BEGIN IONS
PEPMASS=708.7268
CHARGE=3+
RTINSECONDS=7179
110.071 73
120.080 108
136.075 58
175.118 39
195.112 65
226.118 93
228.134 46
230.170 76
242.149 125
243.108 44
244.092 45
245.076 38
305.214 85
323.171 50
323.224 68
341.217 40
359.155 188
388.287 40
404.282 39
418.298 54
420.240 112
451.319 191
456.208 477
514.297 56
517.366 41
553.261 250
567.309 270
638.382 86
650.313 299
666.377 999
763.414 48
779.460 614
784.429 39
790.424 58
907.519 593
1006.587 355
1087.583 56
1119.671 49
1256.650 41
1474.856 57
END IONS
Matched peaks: 120.08 (imm(F)), 195.11 (internal PP), 226.12 (internal QP), 228.13 (internal QV), 242.15 (internal IQ), 243.11 (internal NQ), 244.09 (y2-H2O), 245.08 (y2-NH3), 305.21 (whole tag), 323.17 (internal QPP), 341.22 (internal VIQ), 359.16 (y3), 420.24 (b1), 456.21 (y4), 553.26 (y5), 567.31 (b2), 638.38 (a3), 650.31 (y6), 666.38 (b3), 779.46 (b4), 907.52 (b5), 1006.59 (b6), 1119.67 (b7), 1474.86 (b10)
Top hit: [TMTpro]-DFVIQVIINQPPPPQD, 0.99
Elemental formula: C92[13C]7H155N21[15N]2O28; Monoisotopic mass: 2123.1587 Da; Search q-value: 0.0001; Observed mass: 2123.159 Da; Order taken from the database: I8-Q10, P14-D16

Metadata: Sample source (organism): Mus musculus. Conditions of this sample: material: chondrocytes; extract: total protein (unenriched); fraction: 11. Proteolytic enzyme: trypsin. Mass spectrometer used: Orbitrap Fusion Lumos.